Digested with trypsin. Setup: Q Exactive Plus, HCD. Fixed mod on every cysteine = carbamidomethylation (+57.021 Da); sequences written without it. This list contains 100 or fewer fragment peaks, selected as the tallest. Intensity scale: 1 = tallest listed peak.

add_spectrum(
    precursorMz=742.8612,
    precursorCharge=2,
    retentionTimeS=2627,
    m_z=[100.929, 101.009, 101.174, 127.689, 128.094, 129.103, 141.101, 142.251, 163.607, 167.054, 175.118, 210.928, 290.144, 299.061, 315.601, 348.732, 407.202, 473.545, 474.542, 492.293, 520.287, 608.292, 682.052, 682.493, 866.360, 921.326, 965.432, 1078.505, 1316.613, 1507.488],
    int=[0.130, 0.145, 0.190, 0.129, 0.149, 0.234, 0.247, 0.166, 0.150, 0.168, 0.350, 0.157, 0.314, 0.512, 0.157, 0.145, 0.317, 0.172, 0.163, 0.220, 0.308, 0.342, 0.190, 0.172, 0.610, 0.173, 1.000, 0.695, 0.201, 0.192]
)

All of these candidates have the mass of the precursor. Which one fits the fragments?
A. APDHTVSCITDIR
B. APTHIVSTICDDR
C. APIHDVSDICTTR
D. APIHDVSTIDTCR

B, peptide APTHIVSTICDDR. In terms of matched b and y ions, the counts are 2 for A, 9 for B, 2 for C and 2 for D.

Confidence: very strong, 99%
Fragment matches: 175.118: y1 +R, 290.144: y2 +D, 866.360: y7, 965.432: y8 +V, 1078.505: y9 +I, 608.292: y10(2+) +H, 1316.613: y11 +T, 407.202: b4, 520.287: b5 +I, 141.101: a2, 492.293: a5